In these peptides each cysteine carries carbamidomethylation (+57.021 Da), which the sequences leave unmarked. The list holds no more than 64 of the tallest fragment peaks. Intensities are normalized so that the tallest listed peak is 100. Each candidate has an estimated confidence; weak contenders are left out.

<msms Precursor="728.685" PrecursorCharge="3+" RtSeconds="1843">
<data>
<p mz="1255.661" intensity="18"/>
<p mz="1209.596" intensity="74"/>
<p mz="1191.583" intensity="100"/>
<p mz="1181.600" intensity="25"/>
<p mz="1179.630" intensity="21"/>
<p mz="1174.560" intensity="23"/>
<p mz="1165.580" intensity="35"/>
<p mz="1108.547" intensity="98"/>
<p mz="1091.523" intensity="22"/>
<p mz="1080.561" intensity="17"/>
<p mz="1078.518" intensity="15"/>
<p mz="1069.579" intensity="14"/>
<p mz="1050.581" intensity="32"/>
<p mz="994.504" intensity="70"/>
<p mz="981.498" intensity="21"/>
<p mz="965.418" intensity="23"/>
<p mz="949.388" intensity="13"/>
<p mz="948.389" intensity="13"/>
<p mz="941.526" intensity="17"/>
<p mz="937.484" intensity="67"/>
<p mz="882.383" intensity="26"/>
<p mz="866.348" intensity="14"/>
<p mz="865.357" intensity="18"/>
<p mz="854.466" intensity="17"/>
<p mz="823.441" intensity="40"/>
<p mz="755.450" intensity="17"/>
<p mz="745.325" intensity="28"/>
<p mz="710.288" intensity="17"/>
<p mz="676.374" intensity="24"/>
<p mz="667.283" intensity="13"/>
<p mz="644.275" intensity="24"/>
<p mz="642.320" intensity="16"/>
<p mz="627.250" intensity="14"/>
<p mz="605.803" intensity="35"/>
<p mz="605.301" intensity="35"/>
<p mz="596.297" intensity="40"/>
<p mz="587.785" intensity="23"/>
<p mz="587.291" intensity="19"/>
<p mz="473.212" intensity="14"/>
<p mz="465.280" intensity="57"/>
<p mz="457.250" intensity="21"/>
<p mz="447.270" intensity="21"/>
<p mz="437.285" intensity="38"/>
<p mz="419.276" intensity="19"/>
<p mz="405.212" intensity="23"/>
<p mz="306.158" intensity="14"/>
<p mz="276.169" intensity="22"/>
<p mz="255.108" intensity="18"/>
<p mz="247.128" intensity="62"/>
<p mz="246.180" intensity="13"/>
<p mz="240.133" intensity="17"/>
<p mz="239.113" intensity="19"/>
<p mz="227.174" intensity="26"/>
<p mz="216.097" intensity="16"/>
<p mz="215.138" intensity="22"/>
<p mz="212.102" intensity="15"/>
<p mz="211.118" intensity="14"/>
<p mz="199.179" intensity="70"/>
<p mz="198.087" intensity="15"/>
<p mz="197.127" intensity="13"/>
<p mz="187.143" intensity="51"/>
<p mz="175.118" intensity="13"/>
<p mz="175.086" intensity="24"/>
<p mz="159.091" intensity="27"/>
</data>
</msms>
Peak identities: y1 +R (175.12) | y4 +PNA (457.25) | y7 +AVK (755.45) | y8 +W (941.53) | y9 +Q (1069.58) | y10 +W (1255.66) | a2 (306.16) | immonium W (159.09)
ID: FWTNENHWQWAVKPNAR, probability 90%
Modifications: none | Calculated monoisotopic mass: 2183.0449 Da | From protein: Beta-lactamase domain protein (Fjoh_1187, A5FKP4) | Residues: 130-146

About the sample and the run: The sample was obtained from Flavobacterium johnsoniae UW101. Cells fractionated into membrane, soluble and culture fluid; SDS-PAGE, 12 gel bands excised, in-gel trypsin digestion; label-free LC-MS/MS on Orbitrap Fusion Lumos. Sample details: strain: UW101; material: soluble fraction; extract: SDS-PAGE gel bands, trypsin digest. Digestion: trypsin. MS/MS acquired on Orbitrap Fusion Lumos.